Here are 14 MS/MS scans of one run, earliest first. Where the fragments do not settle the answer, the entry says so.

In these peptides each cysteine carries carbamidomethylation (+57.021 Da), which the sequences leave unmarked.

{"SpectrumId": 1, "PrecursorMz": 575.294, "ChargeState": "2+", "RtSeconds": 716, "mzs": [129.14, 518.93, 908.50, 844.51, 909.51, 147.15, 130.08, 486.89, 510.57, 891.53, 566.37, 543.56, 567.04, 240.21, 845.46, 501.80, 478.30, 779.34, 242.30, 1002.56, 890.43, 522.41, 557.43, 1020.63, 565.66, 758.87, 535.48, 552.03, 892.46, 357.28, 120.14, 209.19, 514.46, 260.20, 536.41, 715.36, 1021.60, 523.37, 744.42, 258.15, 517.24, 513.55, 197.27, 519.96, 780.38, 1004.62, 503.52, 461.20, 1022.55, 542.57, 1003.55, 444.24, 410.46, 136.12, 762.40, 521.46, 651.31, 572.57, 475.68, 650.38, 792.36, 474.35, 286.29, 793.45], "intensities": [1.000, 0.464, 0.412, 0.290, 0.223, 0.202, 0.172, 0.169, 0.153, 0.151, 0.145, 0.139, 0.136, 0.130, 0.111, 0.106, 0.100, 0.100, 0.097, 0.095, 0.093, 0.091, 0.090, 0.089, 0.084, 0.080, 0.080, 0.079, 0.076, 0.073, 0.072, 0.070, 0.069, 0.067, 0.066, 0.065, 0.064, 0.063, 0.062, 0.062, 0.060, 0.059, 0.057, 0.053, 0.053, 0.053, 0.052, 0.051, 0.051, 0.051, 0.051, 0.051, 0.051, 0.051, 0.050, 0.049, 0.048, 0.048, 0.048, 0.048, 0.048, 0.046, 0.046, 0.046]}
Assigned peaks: 147.15 y1 +K; 260.20 y2 +I; 535.48 y4 +M(ox)Q; 650.38 y5 +D; 779.34 y6 +E; 908.50 y7 +E; 518.93 y8++ +K; 242.30 b2 +IK; 890.43 b7; 129.14 y1-H2O; 891.53 y7-NH3; 744.42 b6-H2O; 566.37 parent-H2O++; 780.38 y6 M+1; 892.46 y7-NH3 M+1; 909.51 y7 M+1
Possible peptides: {"IKEEDM(ox)QIK": "99%"}
Explained intensity: 46%
Bonds covered: 7 of 8
Precursor neutral mass: 1148.573 Da

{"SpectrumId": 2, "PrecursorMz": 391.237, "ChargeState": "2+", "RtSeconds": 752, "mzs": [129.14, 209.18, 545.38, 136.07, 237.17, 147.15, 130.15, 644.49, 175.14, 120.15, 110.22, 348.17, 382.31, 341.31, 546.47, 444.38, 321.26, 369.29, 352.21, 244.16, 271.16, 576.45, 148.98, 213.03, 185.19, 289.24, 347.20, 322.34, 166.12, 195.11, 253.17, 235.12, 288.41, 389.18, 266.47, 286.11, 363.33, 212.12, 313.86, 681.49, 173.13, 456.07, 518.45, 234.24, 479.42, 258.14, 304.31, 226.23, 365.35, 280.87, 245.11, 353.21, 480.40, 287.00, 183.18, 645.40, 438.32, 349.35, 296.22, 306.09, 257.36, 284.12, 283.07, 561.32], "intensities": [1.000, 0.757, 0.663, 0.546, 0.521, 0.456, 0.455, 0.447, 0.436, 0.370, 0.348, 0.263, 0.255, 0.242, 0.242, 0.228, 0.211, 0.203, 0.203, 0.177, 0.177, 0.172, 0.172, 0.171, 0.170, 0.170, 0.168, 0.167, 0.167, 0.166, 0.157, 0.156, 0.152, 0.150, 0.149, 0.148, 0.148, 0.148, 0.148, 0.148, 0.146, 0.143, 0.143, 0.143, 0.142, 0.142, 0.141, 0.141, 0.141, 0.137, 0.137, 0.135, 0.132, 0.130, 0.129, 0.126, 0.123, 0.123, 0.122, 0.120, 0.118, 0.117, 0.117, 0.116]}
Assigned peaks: 175.14 y1 +R; 444.38 y4 +GVL; 545.38 y5 +T; 644.49 y6 +V; 237.17 b2 +HV; 271.16 y2-NH3; 369.29 y3-H2O; 209.18 a2; 382.31 parent-H2O++; 546.47 y5 M+1; 645.40 y6 M+1
Possible peptides: {"HVTGVLR": "65%"}
Precursor neutral mass: 780.459 Da

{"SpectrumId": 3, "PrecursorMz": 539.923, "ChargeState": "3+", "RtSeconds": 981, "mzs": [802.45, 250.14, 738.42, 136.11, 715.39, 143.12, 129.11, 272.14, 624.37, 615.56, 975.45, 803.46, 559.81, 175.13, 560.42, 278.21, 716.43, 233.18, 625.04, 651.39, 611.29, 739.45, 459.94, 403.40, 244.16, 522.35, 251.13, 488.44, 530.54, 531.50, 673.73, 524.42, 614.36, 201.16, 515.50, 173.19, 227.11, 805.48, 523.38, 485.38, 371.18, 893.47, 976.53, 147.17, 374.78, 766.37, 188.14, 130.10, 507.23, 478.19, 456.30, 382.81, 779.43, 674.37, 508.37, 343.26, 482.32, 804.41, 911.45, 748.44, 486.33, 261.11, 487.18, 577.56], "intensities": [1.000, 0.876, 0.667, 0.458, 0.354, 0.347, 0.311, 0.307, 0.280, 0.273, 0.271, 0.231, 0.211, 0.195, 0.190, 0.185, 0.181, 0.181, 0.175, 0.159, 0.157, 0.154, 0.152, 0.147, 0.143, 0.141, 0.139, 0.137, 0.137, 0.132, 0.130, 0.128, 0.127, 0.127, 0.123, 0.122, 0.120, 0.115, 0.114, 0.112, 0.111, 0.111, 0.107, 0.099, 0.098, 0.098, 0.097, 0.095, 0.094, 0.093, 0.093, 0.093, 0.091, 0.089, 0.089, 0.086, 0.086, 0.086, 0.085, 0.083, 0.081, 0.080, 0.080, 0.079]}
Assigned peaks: -
Possible peptides: unassigned
Precursor neutral mass: 1616.747 Da

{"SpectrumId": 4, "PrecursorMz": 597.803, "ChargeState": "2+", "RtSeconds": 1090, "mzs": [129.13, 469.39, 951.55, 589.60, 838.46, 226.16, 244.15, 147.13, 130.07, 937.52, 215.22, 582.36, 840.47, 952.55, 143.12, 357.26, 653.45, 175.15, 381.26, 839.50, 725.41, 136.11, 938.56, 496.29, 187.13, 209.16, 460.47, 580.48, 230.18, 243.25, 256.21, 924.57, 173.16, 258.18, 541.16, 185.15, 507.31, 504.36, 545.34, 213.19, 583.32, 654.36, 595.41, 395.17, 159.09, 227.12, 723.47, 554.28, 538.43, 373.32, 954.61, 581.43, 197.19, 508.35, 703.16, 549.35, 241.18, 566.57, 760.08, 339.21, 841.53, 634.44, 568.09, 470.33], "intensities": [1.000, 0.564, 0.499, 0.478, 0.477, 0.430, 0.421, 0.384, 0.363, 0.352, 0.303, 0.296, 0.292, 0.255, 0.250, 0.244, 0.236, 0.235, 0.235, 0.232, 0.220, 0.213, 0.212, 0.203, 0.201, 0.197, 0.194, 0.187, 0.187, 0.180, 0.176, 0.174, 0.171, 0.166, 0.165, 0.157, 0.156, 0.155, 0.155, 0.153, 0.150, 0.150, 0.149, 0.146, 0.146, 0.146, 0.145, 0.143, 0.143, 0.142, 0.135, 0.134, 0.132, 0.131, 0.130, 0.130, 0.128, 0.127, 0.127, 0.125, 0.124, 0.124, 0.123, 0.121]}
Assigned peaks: 147.13 y1 +K; 381.26 y3 +YA; 496.29 y4 +D; 595.41 y5 +V; 723.47 y6 +Q; 838.46 y7 +D; 951.55 y8 +I; 244.15 b2 +DK; 357.26 b3 +I; 129.13 y1-H2O; 226.16 b2-H2O; 339.21 b3-H2O; 582.36 b5-H2O; 136.11 immonium Y; 839.50 y7 M+1; 952.55 y8 M+1
Possible peptides: {"DKIDQVDYAK": "99%"}
Explained intensity: 37%
Bonds covered: 7 of 9
Precursor neutral mass: 1193.591 Da

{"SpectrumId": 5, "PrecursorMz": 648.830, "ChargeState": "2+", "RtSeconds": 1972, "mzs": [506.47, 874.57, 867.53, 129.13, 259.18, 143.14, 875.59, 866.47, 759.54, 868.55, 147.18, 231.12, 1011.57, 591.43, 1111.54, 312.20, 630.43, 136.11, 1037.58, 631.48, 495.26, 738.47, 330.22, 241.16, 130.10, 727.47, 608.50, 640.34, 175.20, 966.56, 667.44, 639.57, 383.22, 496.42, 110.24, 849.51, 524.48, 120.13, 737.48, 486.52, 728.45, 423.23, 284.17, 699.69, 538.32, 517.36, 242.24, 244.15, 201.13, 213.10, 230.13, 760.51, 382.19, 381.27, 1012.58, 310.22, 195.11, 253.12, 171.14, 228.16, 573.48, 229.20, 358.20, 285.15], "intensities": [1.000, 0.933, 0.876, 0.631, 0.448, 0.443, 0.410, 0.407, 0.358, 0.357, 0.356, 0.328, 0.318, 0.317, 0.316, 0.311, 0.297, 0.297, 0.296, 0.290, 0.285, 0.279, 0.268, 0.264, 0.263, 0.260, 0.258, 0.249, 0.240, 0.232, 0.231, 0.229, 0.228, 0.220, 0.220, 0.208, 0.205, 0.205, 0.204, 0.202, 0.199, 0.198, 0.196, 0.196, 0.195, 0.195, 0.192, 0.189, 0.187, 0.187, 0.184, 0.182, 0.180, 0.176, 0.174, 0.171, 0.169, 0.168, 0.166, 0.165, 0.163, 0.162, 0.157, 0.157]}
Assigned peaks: 175.20 y1 +R; 517.36 y4 +LQT; 630.43 y5 +L; 759.54 y6 +E; 874.57 y7 +D; 1011.57 y8 +H; 506.47 y8++; 591.43 y10++ +GL; 423.23 b4; 538.32 b5 +D; 667.44 b6 +E; 110.24 immonium H; 760.51 y6 M+1; 875.59 y7 M+1; 1012.58 y8 M+1
Possible peptides: {"DGLHDELLQTR": "95%"}
Explained intensity: 29%
Bonds covered: 7 of 10
Precursor neutral mass: 1295.645 Da

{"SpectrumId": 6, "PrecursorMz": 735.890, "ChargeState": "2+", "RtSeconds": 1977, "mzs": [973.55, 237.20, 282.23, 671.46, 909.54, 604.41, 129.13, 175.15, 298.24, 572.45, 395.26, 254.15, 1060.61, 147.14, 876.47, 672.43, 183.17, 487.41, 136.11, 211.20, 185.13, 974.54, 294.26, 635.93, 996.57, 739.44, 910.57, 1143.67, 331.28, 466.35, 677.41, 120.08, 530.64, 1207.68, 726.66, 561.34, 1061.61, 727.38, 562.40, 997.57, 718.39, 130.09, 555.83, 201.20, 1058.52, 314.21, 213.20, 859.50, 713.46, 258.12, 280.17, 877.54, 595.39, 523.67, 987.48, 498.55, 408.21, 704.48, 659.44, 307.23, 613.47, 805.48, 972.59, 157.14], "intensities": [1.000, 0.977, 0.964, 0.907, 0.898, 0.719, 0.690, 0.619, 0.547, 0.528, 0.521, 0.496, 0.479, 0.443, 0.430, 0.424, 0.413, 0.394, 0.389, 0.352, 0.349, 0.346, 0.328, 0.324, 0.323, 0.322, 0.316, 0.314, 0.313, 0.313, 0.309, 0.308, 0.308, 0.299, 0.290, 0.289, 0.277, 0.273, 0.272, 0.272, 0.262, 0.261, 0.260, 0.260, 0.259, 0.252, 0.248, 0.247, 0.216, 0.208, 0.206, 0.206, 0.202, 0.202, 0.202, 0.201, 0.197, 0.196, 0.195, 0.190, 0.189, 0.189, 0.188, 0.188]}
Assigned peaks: 175.15 y1 +R; 677.41 y6; 805.48 y7 +Q; 876.47 y8 +A; 973.55 y9 +P; 487.41 y9++; 1060.61 y10 +S; 635.93 y12++ +PL; 201.20 b2 +LS; 298.24 b3 +P; 595.39 b6 +LSP; 157.14 y1-H2O; 659.44 y6-H2O; 859.50 y8-NH3; 183.17 b2-H2O; 280.17 b3-H2O; 1207.68 b12-H2O; 877.54 y8 M+1; 974.54 y9 M+1
Possible peptides: {"LSPLSPAQGVQM(ox)AR": "98%"}
Explained intensity: 29%
Bonds covered: 8 of 13
Precursor neutral mass: 1469.765 Da

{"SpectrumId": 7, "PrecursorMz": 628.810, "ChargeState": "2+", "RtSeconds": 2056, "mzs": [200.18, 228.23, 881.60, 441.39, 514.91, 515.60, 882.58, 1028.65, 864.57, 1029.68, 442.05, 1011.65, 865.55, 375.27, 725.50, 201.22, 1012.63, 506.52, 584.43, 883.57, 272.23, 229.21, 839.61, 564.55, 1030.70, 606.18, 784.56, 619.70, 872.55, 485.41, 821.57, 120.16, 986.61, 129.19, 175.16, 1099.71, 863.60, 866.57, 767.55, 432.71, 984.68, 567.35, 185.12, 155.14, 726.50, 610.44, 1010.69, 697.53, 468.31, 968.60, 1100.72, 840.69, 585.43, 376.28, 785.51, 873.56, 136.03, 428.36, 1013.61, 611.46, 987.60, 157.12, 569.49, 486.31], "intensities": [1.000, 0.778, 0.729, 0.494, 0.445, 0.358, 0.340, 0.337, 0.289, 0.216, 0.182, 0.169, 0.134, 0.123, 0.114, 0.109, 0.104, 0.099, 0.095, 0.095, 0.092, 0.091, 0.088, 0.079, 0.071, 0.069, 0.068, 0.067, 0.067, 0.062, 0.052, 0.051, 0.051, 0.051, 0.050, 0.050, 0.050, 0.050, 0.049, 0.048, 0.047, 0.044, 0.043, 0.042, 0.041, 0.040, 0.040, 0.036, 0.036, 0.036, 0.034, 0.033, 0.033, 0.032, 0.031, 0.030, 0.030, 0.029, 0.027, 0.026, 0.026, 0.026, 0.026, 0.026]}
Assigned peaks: -
Possible peptides: no peptide assigned
Precursor neutral mass: 1255.605 Da

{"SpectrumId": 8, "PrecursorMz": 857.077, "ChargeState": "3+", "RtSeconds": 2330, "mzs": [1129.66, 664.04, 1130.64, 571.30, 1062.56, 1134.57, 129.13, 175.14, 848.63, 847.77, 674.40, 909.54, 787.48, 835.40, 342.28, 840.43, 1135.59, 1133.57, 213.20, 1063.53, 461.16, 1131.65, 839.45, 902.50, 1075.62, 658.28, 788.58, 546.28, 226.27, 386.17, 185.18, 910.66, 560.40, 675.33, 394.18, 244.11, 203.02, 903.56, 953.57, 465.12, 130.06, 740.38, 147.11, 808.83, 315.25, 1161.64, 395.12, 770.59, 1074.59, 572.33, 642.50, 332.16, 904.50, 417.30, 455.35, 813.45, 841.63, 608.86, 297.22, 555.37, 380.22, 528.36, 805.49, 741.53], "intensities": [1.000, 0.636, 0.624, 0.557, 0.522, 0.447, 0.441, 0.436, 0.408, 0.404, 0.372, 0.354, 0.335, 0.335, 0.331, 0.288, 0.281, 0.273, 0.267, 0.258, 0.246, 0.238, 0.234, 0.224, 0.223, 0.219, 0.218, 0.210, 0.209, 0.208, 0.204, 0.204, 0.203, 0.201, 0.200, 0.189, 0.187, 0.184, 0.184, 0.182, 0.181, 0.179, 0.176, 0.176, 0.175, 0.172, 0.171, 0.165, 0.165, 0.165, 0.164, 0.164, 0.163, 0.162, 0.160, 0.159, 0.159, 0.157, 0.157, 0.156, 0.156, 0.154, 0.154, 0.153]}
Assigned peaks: 147.11 y1 +K; 417.30 y4 +NGV; 674.40 y7 +GAE; 787.48 y8 +L; 902.50 y9 +D; 1062.56 y10 +C; 1161.64 y11 +V; 203.02 b2 +SD; 332.16 b3 +E; 461.16 b4 +E; 840.43 b7 +IEH; 953.57 b8 +I; 129.13 y1-H2O; 528.36 y5-H2O; 185.18 b2-H2O; 175.14 a2; 546.28 y5 or a5; 808.83 y16++ or b23+++; 675.33 y7 M+1; 788.58 y8 M+1
Possible peptides: {"SDEEIEHIKQGAAVCDLGAENGVK": "99%"}
Explained intensity: 30%
Bonds covered: 12 of 23
Precursor neutral mass: 2568.209 Da

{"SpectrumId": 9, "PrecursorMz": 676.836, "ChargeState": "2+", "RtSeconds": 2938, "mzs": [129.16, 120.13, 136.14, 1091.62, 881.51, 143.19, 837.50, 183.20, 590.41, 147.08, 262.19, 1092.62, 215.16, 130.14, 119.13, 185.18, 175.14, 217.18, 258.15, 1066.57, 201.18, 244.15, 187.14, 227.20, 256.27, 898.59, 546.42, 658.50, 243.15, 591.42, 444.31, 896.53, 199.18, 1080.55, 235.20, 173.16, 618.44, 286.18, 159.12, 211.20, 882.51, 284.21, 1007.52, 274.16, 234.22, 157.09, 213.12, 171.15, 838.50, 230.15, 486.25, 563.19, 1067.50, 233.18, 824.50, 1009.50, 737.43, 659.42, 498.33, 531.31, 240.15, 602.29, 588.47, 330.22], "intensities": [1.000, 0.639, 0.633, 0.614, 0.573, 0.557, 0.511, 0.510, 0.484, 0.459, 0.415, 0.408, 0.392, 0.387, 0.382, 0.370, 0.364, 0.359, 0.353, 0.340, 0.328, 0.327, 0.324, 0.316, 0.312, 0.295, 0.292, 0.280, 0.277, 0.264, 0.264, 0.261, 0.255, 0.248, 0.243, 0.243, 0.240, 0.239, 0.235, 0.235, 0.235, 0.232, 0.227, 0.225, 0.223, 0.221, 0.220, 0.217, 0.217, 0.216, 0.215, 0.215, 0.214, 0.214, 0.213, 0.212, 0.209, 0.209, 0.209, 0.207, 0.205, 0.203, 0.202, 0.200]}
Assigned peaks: 147.08 y1 +K; 590.41 y5; 737.43 y6 +F; 824.50 y7 +S; 881.51 y8 +G; 1091.62 y10 +PI; 546.42 y10++; 262.19 b2 +TC; 1007.52 b9; 129.16 y1-H2O; 244.15 b2-H2O; 234.22 a2; 444.31 a4; 120.13 immonium F; 882.51 y8 M+1; 1092.62 y10 M+1
Possible peptides: {"TCPIGSFPFAQK": "95%"}
Explained intensity: 32%
Bonds covered: 7 of 11
Precursor neutral mass: 1351.657 Da

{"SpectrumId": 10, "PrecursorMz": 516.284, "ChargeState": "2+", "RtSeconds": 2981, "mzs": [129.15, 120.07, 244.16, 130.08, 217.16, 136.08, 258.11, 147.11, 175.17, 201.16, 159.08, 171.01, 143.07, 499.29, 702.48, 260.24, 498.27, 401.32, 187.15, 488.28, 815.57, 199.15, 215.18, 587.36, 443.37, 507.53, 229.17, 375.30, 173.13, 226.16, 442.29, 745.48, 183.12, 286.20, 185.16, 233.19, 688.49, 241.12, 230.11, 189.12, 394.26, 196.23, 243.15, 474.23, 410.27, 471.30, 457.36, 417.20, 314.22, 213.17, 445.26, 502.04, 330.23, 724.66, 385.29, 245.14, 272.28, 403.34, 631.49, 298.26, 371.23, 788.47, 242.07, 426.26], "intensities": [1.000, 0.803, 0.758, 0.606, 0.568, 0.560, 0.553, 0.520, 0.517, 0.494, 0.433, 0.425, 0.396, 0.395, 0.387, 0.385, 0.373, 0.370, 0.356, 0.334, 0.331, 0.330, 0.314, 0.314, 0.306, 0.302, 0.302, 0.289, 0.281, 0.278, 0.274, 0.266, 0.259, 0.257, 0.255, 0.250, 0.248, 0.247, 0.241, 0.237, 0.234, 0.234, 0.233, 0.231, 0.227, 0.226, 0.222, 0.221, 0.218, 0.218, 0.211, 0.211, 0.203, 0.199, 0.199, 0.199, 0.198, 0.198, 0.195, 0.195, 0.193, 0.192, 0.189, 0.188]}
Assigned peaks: 147.11 y1 +K; 260.24 y2 +L; 375.30 y3 +D; 474.23 y4 +V; 587.36 y5 +L; 702.48 y6 +D; 815.57 y7 +L; 217.16 b2 +TD; 330.23 b3 +L; 445.26 b4 +D; 129.15 y1-H2O; 457.36 y4-NH3; 199.15 b2-H2O; 189.12 a2; 417.20 a4; 507.53 parent-H2O++
Possible peptides: {"TDLDLVDLK": "98%"}
Explained intensity: 28%
Bonds covered: 7 of 8
Precursor neutral mass: 1030.553 Da

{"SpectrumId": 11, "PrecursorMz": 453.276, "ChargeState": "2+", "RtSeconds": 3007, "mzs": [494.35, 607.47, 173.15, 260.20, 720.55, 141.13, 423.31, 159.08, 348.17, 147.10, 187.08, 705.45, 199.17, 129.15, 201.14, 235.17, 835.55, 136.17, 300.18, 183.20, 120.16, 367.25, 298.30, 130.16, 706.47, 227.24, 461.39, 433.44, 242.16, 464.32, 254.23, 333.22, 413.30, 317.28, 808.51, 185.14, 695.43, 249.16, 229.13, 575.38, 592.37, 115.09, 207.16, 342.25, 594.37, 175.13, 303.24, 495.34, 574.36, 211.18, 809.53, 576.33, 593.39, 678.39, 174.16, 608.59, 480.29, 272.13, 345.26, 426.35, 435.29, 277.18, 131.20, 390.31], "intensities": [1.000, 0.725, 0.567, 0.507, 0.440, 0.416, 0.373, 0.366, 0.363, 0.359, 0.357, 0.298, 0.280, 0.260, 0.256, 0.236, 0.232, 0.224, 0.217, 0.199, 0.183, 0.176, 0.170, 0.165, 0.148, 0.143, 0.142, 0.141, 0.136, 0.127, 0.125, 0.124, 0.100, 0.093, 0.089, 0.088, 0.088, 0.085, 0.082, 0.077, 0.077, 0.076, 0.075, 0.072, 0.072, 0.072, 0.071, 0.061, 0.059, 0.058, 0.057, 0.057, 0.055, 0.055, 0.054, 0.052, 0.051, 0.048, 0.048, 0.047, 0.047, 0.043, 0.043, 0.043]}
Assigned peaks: 147.10 y1 +K; 260.20 y2 +L; 317.28 y3 +G; 464.32 y4 +F; 592.37 y5 +Q; 705.45 y6 +L; 201.14 b2 +SL; 129.15 y1-H2O; 242.16 y2-H2O; 300.18 y3-NH3; 574.36 y5-H2O; 575.38 y5-NH3; 183.20 b2-H2O; 173.15 a2; 120.16 immonium F; 706.47 y6 M+1
Possible peptides: {"SLLQFGLK": "98%"}
Explained intensity: 31%
Bonds covered: 6 of 7
Precursor neutral mass: 904.537 Da

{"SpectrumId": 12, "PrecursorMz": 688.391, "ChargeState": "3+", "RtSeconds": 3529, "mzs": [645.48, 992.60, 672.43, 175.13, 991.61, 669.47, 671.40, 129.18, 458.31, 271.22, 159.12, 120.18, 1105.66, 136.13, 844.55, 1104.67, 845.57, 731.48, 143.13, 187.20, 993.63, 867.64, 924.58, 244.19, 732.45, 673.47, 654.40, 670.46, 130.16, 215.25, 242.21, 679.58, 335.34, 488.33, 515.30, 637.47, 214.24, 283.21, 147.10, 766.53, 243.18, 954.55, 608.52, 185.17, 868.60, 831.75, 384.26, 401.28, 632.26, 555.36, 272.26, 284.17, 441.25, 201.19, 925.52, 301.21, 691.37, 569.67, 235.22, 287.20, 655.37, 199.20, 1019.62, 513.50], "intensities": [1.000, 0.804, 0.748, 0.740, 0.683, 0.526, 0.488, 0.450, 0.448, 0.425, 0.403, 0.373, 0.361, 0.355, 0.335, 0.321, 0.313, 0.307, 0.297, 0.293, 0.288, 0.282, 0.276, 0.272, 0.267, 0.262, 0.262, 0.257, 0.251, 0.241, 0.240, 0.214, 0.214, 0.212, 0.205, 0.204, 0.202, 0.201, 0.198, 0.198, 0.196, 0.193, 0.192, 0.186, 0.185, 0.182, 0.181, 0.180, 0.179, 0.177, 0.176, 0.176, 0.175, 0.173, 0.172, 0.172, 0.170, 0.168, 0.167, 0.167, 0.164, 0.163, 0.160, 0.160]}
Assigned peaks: -
Possible peptides: unassigned
Precursor neutral mass: 2062.151 Da

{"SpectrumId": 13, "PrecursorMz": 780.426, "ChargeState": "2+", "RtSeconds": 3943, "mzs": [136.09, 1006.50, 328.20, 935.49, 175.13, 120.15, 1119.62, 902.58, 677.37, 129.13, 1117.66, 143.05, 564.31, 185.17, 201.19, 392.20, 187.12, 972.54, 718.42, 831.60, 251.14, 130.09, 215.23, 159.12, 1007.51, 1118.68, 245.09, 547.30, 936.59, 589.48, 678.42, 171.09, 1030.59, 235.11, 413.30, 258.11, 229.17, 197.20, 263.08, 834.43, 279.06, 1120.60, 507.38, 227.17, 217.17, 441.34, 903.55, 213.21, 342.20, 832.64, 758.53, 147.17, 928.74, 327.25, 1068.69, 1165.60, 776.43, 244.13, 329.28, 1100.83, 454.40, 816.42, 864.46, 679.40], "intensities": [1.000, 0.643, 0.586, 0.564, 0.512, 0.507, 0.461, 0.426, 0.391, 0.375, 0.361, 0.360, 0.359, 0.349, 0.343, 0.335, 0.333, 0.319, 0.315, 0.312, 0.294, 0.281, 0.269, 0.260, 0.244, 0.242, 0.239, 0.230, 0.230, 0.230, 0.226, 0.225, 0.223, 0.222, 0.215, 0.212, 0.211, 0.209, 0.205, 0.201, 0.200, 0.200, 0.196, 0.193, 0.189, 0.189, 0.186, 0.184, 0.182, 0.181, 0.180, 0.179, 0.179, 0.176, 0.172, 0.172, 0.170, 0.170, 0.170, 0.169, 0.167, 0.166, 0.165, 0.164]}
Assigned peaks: 175.13 y1 +R; 547.30 y4 +IVC; 834.43 y7 +TAD; 935.49 y8 +T; 1006.50 y9 +A; 1119.62 y10 +L; 213.21 b2 +LV; 328.20 b3 +D; 441.34 b4 +I; 816.42 y7-H2O; 185.17 a2; 413.30 a4; 936.59 y8 M+1; 1007.51 y9 M+1; 1120.60 y10 M+1
Possible peptides: {"LVDILATTADIVCR": "99%"}
Explained intensity: 28%
Bonds covered: 8 of 13
Precursor neutral mass: 1558.837 Da

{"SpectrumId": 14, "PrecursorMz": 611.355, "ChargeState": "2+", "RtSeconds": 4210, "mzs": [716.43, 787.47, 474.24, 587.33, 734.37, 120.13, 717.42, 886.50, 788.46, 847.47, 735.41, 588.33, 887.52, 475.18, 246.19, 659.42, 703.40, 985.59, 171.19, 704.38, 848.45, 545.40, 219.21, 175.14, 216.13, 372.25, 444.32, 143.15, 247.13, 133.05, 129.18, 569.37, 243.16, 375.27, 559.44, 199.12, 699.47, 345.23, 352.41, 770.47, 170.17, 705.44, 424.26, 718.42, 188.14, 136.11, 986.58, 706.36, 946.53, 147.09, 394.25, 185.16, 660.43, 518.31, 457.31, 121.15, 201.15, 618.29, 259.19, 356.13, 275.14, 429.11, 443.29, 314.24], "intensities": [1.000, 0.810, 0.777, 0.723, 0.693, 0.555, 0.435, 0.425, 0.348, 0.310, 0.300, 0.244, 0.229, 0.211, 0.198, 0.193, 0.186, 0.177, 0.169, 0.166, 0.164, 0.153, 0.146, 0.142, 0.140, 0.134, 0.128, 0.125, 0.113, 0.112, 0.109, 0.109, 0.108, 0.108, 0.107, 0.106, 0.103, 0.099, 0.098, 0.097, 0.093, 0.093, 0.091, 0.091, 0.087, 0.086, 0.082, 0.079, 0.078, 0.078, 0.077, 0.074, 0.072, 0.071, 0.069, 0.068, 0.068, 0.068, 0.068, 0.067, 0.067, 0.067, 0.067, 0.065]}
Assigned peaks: -
Possible peptides: unassigned
Precursor neutral mass: 1220.695 Da

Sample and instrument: Species of origin: Exaiptasia diaphana. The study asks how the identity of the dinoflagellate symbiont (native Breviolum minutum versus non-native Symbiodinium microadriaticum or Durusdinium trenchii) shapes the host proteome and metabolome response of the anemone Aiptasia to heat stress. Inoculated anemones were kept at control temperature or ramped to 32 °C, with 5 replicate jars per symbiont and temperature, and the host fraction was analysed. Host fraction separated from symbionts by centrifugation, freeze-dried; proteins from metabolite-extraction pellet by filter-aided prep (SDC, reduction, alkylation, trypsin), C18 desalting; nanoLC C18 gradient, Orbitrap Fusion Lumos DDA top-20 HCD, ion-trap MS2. Experimental condition: material: host tissue fraction (symbionts removed). Digestion of the proteins employed trypsin. Recorded with HCD fragmentation (instrument: Orbitrap Fusion Lumos). The fragment scans are low resolution (about ±0.5 m/z).